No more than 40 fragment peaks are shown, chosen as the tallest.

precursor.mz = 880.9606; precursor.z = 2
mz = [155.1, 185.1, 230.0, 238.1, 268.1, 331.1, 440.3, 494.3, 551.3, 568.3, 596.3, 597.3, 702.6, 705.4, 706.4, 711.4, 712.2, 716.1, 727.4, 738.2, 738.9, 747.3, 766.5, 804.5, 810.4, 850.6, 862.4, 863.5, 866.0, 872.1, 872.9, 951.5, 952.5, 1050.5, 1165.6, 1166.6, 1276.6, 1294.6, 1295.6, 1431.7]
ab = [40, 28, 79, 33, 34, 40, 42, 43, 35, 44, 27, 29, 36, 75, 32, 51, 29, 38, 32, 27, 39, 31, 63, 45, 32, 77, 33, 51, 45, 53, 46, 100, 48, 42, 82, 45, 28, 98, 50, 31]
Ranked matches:
  NDTK[Label:13C(6)15N(2)]EDVFVHQTAIK[Label:13C(6)15N(2)], probability 99%
PTMs: a heavy SILAC label on K4 and a heavy SILAC label on K15
Elemental formula: C64[13C]12H121N17[15N]4O26
Error: -0.5 ppm
Bonds covered: 12 of 14
Neutral mass: 1759.907 Da
Order not shown by the fragments: N1-D2, T12-A13
What each peak is:
951.5  y(8)
1294.6  y(11)
1165.6  y(10)
230.0  b(2)
705.4  y(6)
766.5  y(13) 2+
872.1  prec-H2O 2+
711.4  b(6)
1295.6  y(11) M+1
952.5  y(8) M+1
1166.6  y(10) M+1
804.5  y(7)
568.3  y(5)
440.3  y(4)
1050.5  y(9)
155.1  y(1)
331.1  b(3)
716.1  y(12) 2+
268.1  y(2)
810.4  b(7)
706.4  y(6) M+1
712.2  b(6) M+1
597.3  b(10) 2+
1276.6  y(11)-H2O
596.3  b(5)

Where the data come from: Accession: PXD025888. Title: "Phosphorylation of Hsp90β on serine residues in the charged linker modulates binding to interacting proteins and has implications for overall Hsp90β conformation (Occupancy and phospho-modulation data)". The biological source of the sample is Homo sapiens. Measurements were performed with Orbitrap Fusion as the instrument. Low-resolution MS/MS; allow 0.5 m/z on fragment masses.